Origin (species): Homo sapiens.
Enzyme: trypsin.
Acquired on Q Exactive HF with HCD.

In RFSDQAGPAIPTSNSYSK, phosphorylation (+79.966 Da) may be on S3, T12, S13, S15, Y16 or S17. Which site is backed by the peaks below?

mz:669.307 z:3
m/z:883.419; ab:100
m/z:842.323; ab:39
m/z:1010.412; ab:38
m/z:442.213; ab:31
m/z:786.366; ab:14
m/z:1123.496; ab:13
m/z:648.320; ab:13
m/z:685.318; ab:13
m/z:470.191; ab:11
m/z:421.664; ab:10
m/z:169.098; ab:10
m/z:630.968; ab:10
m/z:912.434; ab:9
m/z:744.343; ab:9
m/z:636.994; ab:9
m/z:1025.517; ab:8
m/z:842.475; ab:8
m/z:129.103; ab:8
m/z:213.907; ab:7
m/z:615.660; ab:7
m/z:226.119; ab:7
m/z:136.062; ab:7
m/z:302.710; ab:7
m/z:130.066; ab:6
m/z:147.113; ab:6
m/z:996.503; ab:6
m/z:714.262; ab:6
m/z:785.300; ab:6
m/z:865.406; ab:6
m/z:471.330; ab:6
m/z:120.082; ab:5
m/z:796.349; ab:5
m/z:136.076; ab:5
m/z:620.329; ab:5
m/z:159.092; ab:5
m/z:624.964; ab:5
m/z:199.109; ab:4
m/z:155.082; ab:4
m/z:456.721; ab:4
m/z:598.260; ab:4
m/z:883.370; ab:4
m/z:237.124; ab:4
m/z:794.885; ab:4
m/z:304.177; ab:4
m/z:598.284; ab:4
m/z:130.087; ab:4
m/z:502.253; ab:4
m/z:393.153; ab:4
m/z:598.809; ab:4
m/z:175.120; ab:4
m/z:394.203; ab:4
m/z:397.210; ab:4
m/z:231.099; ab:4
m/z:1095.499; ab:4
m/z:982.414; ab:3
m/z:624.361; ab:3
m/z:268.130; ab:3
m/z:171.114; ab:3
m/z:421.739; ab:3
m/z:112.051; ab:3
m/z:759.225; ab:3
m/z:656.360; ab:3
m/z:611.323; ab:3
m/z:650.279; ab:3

Putting the modification on S3 matches b7 at 842.323, y8 at 883.419 and b9 at 1010.412; putting it on T12 does not. With the modification on S3 there is a fit to b7 at 842.323, y8 at 883.419 and b9 at 1010.412; with it on S13 there is not. b7 at 842.323, y8 at 883.419 and b9 at 1010.412: consistent with S3, not with S15. Site: S3. Peptide: RFS[Phospho]DQAGPAIPTSNSYSK.

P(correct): 99%
Labelled peaks: imm. F 120.082; y1-H2O 129.103; y1-NH3 130.087; imm. Y 136.076; y1 147.113; int GP 155.082; int PA 169.098; y3++ 199.109; int AGP 226.119; b2 304.177; b6++ 393.153; y3 397.210; b7++ 421.664; y8++ 442.213; b9-H3PO4++ 456.721; b8++ 470.191; y5 598.284; int PTSNSY 650.279; y6 685.318; b5 714.262; b7-H3PO4 744.343; b6 785.300; y7 786.366; b15-H2O++ 796.349; b7 842.323; y8-H2O 865.406; y8 883.419; b9-H3PO4 912.434; a9 982.414; y9 996.503; b9 1010.412; b10-H3PO4 1025.517; a10 1095.499; b10 1123.496